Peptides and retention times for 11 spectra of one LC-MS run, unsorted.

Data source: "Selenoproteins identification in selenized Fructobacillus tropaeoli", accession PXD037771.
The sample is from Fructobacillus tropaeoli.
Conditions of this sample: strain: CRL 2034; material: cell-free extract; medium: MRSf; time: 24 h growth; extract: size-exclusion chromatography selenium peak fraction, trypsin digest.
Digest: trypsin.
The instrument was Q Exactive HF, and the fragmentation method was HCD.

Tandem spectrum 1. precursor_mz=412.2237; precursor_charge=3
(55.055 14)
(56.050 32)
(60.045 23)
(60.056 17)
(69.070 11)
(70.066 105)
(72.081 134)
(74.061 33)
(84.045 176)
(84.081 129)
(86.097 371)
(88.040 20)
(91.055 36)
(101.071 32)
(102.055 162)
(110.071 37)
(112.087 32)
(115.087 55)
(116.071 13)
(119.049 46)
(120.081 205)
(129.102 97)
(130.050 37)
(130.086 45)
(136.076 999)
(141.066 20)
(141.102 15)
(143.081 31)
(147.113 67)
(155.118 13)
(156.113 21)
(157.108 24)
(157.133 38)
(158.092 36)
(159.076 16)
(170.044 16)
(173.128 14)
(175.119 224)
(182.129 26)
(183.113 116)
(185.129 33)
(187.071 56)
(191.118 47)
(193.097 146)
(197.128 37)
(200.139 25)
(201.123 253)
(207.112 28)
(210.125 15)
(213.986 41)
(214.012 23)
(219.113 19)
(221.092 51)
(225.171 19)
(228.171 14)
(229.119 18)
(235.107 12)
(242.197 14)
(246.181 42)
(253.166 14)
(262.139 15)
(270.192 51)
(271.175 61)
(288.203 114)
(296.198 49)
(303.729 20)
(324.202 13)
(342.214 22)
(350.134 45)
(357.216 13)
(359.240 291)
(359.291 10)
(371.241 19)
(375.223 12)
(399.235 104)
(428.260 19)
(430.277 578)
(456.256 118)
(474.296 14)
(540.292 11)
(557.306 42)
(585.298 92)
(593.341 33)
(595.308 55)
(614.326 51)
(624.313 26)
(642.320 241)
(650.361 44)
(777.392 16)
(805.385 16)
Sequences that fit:
- RLEGEGYAALR - 0.99
Assignments: Imm-Y (136.076), y(4) (430.277), Imm-L/I (86.097), y(3) (359.240), b(6) (642.320), y(1) (175.119), Imm-E-H2O (84.045), Imm-E (102.055), internal-GY-CO (193.097), b(4) (456.256), y(2) (288.203), b(3) (399.235), b(5) (585.298), y(2)-NH3 (271.175), internal-EG (187.071), internal-AA-CO (115.087), a(6) (614.326), internal-GY (221.092), b(2) (270.192), b(3)-H2O++ (191.118), internal-EGY (350.134), y(6) (650.361), a(5) (557.306), internal-AL-CO (157.133), y(1)-NH3 (158.092), y(5) (593.341), internal-AL (185.129), Imm-R-NH3 (112.087), internal-AA (143.081), internal-YA-CO (207.112), b(6)-H2O (624.313), y(1)-H2O (157.108), y(3)-NH3 (342.214), a(4) (428.260), a(3) (371.241), a(7) (777.392), b(7) (805.385), internal-EG-CO (159.076), b(2)-NH3 (253.166), a(2) (242.197), internal-YA (235.107)
RT (min): 34.6

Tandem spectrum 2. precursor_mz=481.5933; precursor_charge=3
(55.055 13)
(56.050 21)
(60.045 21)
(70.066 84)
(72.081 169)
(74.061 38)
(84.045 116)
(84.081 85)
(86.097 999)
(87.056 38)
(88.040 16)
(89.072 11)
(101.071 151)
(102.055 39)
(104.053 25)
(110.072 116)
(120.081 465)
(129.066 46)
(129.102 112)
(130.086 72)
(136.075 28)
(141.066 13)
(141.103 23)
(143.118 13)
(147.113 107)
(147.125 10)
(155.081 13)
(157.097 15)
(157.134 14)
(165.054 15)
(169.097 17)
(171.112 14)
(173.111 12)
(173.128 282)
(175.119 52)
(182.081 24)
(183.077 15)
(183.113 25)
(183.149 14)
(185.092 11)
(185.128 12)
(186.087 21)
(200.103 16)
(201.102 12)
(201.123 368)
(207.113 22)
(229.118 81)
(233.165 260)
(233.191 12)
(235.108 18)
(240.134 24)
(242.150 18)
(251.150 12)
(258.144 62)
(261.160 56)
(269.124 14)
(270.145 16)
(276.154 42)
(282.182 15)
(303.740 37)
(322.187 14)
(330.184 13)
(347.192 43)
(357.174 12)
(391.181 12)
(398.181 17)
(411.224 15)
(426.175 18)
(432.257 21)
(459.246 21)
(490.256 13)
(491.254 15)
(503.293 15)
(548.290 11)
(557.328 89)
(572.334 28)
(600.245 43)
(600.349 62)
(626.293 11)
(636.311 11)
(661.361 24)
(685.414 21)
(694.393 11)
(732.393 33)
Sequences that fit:
- LFSLSSNHPLAEK - 0.99
Assignments: Imm-L/I (86.097), Imm-F (120.081), internal-SL (201.123), internal-SL-CO (173.128), a(2) (233.165), Imm-H (110.072), Imm-E-H2O (84.045), y(1)-H2O (129.102), y(1) (147.113), y(5) (557.328), Imm-K-NH3 (84.081), Imm-P (70.066), y(1)-NH3 (130.086), y(2)-H2O (258.144), b(2) (261.160), y(3) (347.192), y(2) (276.154), Imm-E (102.055), y(1)++ (74.061), Imm-N (87.056), internal-SL-H2O (183.113), internal-FS-CO (207.113), Imm-S (60.045), internal-FS (235.108), internal-SSNH (426.175), internal-PLAE (411.224), internal-PLA (282.182), internal-LA-CO (157.134), b(3)-H2O (330.184), internal-LA (185.128), y(10)++ (548.290), y(6) (694.393)
RT (min): 43.7

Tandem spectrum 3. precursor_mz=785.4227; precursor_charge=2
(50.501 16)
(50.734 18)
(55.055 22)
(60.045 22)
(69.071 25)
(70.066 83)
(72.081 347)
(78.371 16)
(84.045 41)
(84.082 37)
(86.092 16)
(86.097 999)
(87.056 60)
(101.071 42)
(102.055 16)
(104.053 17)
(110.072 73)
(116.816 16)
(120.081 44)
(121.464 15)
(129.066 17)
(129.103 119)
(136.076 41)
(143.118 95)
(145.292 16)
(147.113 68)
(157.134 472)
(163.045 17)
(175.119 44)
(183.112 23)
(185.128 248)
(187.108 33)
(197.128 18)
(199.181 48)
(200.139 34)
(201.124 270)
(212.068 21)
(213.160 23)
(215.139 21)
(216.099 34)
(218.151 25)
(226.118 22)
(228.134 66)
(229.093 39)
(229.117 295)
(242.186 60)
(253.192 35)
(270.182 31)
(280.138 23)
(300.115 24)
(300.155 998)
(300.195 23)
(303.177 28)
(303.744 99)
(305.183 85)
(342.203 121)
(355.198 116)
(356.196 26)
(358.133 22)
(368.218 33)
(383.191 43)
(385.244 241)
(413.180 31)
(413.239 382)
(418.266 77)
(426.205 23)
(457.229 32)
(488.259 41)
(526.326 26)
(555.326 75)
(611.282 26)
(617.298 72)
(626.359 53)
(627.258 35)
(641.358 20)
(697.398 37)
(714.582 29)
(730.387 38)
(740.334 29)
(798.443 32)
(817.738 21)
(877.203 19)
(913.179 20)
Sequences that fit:
- AIDLIDMTAAHLSAK - 0.99
Assignments: Imm-L/I (86.097), b(3) (300.155), a(2) (157.134), b(4) (413.239), internal-ID (229.117), y(2)-NH3 (201.124), b(2) (185.128), a(4) (385.244), internal-IDL (342.203), y(1)-H2O (129.103), y(3) (305.183), y(4) (418.266), y(5) (555.326), Imm-H (110.072), y(1) (147.113), y(6) (626.359), Imm-K-NH3 (84.082), y(7) (697.398), y(2)-H2O (200.139), y(8) (798.443), internal-DLID (457.229), b(5) (526.326), y(2) (218.151), internal-AAH (280.138), Imm-S (60.045), b(6) (641.358), Imm-M (104.053)
RT (min): 56.5

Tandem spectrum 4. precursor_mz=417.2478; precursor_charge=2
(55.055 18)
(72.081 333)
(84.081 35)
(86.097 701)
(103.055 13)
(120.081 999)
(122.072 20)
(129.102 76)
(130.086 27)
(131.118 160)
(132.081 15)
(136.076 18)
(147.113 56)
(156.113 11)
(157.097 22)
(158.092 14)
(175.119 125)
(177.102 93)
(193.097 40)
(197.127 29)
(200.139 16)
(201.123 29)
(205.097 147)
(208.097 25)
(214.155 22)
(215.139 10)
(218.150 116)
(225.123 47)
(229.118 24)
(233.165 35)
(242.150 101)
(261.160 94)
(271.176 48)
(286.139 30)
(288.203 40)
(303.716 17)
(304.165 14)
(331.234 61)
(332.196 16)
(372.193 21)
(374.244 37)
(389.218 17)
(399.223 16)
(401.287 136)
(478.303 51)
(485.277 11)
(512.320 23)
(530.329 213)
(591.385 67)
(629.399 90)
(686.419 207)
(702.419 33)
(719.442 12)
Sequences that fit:
- FGVEILR - 0.99
Assignments: Imm-F (120.081), Imm-L/I (86.097), Imm-V (72.081), y(4) (530.329), y(6) (686.419), b(2) (205.097), y(3) (401.287), y(1) (175.119), a(2) (177.102), y(5) (629.399), internal-GV-CO (129.102), y(2)-NH3 (271.176), y(2) (288.203), internal-GVE (286.139), internal-VE-CO (201.123), internal-VE (229.118), y(4)-H2O (512.320), internal-GV (157.097), internal-GVEI (399.223), b(3) (304.165), y(1)-NH3 (158.092)
Another precursor seems to contribute: LQIFLAK [z=2] - y(1) (147.113), y(2) (218.150), b(2) (242.150), y(3) (331.234), y(4) (478.303), y(5) (591.385), y(6) (719.442)
RT (min): 50.1

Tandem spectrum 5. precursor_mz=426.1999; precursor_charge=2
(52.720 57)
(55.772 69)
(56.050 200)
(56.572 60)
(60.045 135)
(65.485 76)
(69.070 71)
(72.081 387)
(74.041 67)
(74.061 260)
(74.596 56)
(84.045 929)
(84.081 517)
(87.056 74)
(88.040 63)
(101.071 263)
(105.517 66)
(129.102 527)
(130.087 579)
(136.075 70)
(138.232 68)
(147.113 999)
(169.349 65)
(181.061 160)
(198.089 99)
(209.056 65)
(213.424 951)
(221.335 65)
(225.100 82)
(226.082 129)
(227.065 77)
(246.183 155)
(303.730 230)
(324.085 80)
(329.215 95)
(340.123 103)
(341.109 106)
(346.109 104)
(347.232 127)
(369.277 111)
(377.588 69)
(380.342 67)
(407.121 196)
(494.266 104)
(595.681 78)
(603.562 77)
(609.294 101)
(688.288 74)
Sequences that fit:
- QNDM[Oxidation]TVK - 0.99
Assignments: y(1) (147.113), Imm-Q-NH3 (84.045), y(1)-NH3 (130.087), y(1)-H2O (129.102), Imm-K-NH3 (84.081), Imm-V (72.081), a(1) (101.071), Imm-T (74.061), y(2) (246.183), b(2)-NH3 (226.082), y(3) (347.232), b(3)-NH3 (341.109), y(4) (494.266), b(3)-H2O (340.123), y(5) (609.294), y(3)-H2O (329.215), b(2)-H2O (225.100), Imm-N (87.056), Imm-D (88.040)
RT (min): 7.0

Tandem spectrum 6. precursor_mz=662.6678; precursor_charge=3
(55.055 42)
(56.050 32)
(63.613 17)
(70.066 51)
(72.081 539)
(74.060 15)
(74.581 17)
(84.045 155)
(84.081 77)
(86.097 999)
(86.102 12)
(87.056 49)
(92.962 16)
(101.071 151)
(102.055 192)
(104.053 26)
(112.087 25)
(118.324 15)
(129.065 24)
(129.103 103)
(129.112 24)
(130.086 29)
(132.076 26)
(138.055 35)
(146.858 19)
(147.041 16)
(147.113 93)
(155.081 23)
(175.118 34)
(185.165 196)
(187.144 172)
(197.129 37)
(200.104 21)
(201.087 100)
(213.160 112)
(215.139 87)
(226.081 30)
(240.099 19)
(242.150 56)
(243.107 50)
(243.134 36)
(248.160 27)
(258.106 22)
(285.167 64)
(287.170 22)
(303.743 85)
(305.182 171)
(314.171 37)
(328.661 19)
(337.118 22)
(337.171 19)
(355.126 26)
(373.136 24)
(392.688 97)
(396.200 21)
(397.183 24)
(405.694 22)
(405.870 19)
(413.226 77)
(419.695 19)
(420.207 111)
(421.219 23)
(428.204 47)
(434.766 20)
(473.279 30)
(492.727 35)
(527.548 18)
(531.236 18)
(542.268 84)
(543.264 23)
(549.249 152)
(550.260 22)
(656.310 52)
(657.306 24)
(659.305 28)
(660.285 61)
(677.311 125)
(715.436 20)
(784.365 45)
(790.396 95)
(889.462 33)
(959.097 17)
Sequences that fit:
- RQQENQAELVLQEDGTK - 0.99
Assignments: Imm-L/I (86.097), Imm-V (72.081), internal-LV-CO (185.165), Imm-E (102.055), y(3) (305.182), Imm-E-H2O (84.045), y(5) (549.249), Imm-Q (101.071), y(6) (677.311), internal-LV (213.160), y(4) (420.207), y(1)-H2O (129.103), internal-AE (201.087), b(6)++ (392.688), y(7) (790.396), y(1) (147.113), internal-EL-CO (215.139), b(4) (542.268), Imm-K-NH3 (84.081), b(3) (413.226), b(2) (285.167), y(6)-NH3 (660.285), internal-LQ (242.150), b(5) (656.310), internal-NQ (243.107), Imm-N (87.056), b(7)++ (428.204), b(6) (784.365), internal-AEL (314.171), internal-EL (243.134), b(8)++ (492.727), y(8) (889.462), y(1)-NH3 (130.086), y(6)-H2O (659.305), y(2) (248.160), internal-QED-H2O (355.126), Imm-R-NH3 (112.087), a(1) (129.112), internal-QED (373.136), internal-QE (258.106), y(3)-H2O (287.170), internal-QA (200.104), b(3)-NH3 (396.200), internal-QE-H2O (240.099), b(5)++ (328.661), b(7)-NH3++ (419.695), y(5)-H2O (531.236), y(1)++ (74.060)
RT (min): 35.6

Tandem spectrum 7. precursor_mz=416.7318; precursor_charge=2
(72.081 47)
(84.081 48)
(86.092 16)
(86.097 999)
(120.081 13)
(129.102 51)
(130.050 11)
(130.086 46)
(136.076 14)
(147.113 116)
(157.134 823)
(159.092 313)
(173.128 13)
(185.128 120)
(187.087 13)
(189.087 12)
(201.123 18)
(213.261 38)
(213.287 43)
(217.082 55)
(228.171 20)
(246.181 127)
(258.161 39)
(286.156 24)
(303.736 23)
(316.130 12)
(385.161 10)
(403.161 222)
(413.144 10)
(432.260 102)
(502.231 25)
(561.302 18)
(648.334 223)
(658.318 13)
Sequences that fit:
- ALSEWVK - 0.99
Assignments: Imm-L/I (86.097), a(2) (157.134), Imm-W (159.092), y(5) (648.334), internal-SEW (403.161), y(2) (246.181), b(2) (185.128), y(1) (147.113), y(3) (432.260), internal-SE (217.082), y(1)-H2O (129.102), Imm-K-NH3 (84.081), Imm-V (72.081), y(1)-NH3 (130.086), internal-WV-CO (258.161), internal-SEWV (502.231), internal-WV (286.156), y(2)-H2O (228.171), y(4) (561.302), internal-LS (201.123), internal-LS-CO (173.128), internal-SE-CO (189.087), internal-EW (316.130)
RT (min): 40.9

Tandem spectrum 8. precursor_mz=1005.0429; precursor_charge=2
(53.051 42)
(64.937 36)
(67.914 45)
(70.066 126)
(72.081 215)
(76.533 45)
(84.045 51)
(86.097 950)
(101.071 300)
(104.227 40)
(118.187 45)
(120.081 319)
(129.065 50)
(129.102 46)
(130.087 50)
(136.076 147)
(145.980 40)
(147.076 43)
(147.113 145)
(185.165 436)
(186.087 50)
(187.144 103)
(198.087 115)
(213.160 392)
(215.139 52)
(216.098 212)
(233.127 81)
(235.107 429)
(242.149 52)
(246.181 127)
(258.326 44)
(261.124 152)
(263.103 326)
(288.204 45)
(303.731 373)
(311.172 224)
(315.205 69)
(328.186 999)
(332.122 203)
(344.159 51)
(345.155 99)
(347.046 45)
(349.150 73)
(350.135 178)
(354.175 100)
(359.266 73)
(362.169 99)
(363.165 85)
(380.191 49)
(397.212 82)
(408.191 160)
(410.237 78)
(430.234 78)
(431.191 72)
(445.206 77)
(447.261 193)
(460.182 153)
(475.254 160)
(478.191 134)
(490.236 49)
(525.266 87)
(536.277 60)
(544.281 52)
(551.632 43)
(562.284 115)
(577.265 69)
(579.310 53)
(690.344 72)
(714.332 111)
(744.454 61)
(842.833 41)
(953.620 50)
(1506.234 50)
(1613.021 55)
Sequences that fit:
- IVDFSQPYFPAGQSLLVK - 0.99
Assignments: b(3) (328.186), Imm-L/I (86.097), a(2) (185.165), internal-FS (235.107), b(2) (213.160), internal-DF (263.103), Imm-F (120.081), Imm-Q (101.071), Imm-V (72.081), internal-SQ (216.098), internal-DFS-H2O (332.122), a(4) (447.261), internal-DFS (350.135), internal-PYF (408.191), b(4) (475.254), internal-PY (261.124), Imm-Y (136.076), y(1) (147.113), internal-DFSQ (478.191), y(2) (246.181), Imm-P (70.066), internal-SQ-H2O (198.087), b(5) (562.284), internal-PAGQ (354.175), internal-FSQ-H2O (345.155), internal-VDF (362.169), internal-FSQ (363.165), internal-PY-CO (233.127), y(3) (359.266), b(6) (690.344), y(7) (744.454), b(5)-H2O (544.281), Imm-Q-NH3 (84.045), internal-AG (129.065), y(1)-NH3 (130.087), internal-GQ (186.087), y(1)-H2O (129.102)
RT (min): 64.3

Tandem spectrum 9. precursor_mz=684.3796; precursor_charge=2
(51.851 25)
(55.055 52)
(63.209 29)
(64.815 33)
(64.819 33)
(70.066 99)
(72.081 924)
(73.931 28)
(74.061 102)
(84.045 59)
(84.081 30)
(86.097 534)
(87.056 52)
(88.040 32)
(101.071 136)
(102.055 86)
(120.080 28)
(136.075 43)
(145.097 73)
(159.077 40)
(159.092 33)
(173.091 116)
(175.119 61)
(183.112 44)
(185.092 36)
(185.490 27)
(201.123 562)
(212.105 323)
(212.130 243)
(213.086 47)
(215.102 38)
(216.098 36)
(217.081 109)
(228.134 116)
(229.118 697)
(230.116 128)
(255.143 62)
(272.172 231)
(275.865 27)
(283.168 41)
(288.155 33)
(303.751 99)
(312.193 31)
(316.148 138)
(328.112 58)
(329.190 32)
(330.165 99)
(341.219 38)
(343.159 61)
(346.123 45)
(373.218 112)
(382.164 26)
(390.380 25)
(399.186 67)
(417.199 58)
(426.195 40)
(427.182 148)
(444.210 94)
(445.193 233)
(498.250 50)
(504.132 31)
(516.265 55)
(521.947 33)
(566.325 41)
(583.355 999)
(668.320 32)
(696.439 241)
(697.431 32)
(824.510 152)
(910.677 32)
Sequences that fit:
- VETDVQLPITPR - 0.99
Assignments: y(5) (583.355), Imm-V (72.081), b(2) (229.118), a(2) (201.123), Imm-L/I (86.097), y(6) (696.439), b(4) (445.193), y(2) (272.172), b(4)-H2O (427.182), internal-TDV (316.148), Imm-Q (101.071), internal-VQ (228.134), y(3) (373.218), internal-TD (217.081), Imm-T (74.061), Imm-P (70.066), b(3) (330.165), internal-TDVQ (444.210), Imm-E (102.055), y(2)-NH3 (255.143), internal-DVQ (343.159), y(1) (175.119), Imm-E-H2O (84.045), internal-ETD-H2O (328.112), a(4) (417.199), internal-ETD (346.123), y(5)-NH3 (566.325), internal-VQL (341.219), internal-DV (215.102), Imm-D (88.040), internal-PIT (312.193)
RT (min): 48.3

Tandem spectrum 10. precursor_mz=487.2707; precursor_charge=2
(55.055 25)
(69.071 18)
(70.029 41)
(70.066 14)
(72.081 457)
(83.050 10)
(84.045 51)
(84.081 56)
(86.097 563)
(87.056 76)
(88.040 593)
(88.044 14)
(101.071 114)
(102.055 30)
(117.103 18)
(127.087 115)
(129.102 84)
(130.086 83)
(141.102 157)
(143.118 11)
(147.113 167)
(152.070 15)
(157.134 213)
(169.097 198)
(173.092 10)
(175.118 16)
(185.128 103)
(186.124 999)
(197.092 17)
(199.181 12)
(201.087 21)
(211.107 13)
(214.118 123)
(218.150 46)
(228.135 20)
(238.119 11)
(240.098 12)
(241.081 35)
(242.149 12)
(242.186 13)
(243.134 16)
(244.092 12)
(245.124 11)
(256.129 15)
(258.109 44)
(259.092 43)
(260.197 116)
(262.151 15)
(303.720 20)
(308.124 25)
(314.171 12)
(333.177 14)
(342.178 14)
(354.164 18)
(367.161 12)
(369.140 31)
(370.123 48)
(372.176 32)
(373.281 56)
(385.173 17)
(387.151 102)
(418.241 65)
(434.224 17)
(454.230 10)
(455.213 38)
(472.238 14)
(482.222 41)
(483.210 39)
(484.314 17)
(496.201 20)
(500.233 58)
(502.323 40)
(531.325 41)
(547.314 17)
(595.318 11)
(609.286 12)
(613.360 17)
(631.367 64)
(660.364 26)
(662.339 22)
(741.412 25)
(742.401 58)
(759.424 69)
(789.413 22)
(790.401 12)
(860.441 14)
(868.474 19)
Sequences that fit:
- IAEELGVSR - 0.90
Assignments: Imm-L/I (86.097), Imm-V (72.081), a(2) (157.134), b(2) (185.128), y(4) (418.241), Imm-E-H2O (84.045), y(5) (531.325), internal-EEL (372.176), Imm-E (102.055), y(6) (660.364), y(7) (789.413), internal-EEL-H2O (354.164), y(1) (175.118), y(2) (262.151), y(8) (860.441), b(3) (314.171), y(2)-NH3 (245.124)
Another precursor seems to contribute: NVQEEIIK [z=2] - y(1) (147.113), b(2) (214.118), y(2) (260.197), b(3) (342.178), y(3) (373.281), y(4) (502.323), y(5) (631.367), y(6) (759.424)
RT (min): 34.3

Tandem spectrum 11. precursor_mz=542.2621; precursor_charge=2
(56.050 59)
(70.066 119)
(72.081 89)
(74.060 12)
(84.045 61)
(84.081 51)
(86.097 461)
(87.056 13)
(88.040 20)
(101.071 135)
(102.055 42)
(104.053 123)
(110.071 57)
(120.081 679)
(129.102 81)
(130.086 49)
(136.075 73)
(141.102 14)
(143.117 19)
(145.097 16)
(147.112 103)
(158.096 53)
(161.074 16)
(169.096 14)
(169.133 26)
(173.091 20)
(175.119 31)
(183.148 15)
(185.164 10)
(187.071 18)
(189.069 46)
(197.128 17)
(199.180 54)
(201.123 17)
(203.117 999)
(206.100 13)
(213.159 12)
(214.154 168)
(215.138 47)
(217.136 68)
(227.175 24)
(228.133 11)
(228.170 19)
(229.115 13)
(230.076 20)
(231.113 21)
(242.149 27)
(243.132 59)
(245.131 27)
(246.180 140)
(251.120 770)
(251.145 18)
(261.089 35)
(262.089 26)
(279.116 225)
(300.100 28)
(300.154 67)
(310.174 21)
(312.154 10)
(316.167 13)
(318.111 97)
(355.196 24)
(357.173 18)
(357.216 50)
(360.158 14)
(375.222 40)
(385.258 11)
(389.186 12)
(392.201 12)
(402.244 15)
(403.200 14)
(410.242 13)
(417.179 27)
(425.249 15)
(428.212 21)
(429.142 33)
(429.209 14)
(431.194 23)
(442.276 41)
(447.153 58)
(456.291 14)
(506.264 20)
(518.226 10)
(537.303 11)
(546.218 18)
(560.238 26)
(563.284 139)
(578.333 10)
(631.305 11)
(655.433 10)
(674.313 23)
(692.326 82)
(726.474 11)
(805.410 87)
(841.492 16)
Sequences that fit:
- FMLEGMEVK - 0.99
Assignments: a(2) (251.120), Imm-F (120.081), Imm-L/I (86.097), b(2) (279.116), y(2) (246.180), y(5) (563.284), Imm-M (104.053), y(1) (147.112), internal-EGM (318.111), Imm-V (72.081), y(7) (805.410), y(6) (692.326), y(1)-H2O (129.102), internal-ML-CO (217.136), internal-LEG (300.154), Imm-E-H2O (84.045), internal-LE (243.132), internal-EGME (447.153), Imm-K-NH3 (84.081), y(3)-H2O (357.216), y(1)-NH3 (130.086), internal-LE-CO (215.138), internal-GM (189.069), Imm-E (102.055), y(3) (375.222), internal-ME (261.089), internal-EGM-H2O (300.100), internal-GMEV (417.179), internal-ML (245.131), y(6)-H2O (674.313), internal-MLEG (431.194), y(4) (506.264), y(2)-H2O (228.170), internal-EG (187.071), internal-EV-CO (201.123), internal-GM-CO (161.074), internal-MEV (360.158), internal-EV (229.115), b(3) (392.201)
RT (min): 51.7